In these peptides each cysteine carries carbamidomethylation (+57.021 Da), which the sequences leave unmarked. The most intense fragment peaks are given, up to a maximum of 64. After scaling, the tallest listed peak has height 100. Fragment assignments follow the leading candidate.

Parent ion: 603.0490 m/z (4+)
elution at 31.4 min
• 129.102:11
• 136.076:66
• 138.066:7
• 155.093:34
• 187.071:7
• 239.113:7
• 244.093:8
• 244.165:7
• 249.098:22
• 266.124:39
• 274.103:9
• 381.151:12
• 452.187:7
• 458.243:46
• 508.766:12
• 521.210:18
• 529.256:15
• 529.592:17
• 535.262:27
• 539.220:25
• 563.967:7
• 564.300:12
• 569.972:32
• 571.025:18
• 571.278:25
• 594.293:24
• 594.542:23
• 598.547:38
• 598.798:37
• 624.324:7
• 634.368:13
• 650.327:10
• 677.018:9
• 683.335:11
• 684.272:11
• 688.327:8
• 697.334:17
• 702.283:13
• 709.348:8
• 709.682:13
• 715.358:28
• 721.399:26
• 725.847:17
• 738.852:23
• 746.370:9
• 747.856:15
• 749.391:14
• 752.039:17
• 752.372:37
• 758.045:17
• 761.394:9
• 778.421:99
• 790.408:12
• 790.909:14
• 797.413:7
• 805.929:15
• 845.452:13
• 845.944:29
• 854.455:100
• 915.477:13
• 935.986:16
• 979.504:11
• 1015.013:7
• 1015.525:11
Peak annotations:
mz,ion
244.165,y2
634.368,y5
721.399,y6
778.421,y7
915.477,y8
458.243,y8^2+
508.766,y9^2+
749.391,y13^2+
805.929,y14^2+
854.455,y15^2+
569.972,y15^3+
935.986,y16^2+
624.324,y16^3+
979.504,y17^2+
1015.013,y18^2+
677.018,y18^3+
715.358,y19^3+
758.045,y20^3+
266.124,b2
381.151,b3
452.187,b4
539.220,b5
702.283,b6
697.334,b12^2+
747.856,b13^2+
129.102,y1-18
761.394,y7-17
797.413,y14-17^2+
845.452,y15-18^2+
845.944,y15-17^2+
249.098,b2-17
521.210,b5-18
684.272,b6-18
688.327,b12-18^2+
738.852,b13-18^2+
598.547,prec-18^4+
598.798,prec-17^4+
187.071,int(DA)
239.113,int(HT)
244.093,int(QD)
274.103,int(DAS)
136.076,Imm-Y
Candidate peptides:
#1 HQDASYPLTRSHTHGSFSRPK, probability 99%
Monoisotopic mass: 2408.1734 Da | Share of listed intensity explained: 71% | Residues whose order the peaks leave open: T9-H12, F17-R19, P20-K21

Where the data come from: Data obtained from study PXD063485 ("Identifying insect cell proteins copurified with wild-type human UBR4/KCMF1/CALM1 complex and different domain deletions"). Origin (species): Trichoplusia ni. Experimental condition: strain: High Five cells; material: purified recombinant human UBR4/KCMF1/CALM1 complex with copurified insect proteins; extract: HisTrap affinity and size-exclusion purification. Digestion protease: trypsin. Mass spectrometer: Orbitrap Exploris 480. Fragmentation method: HCD.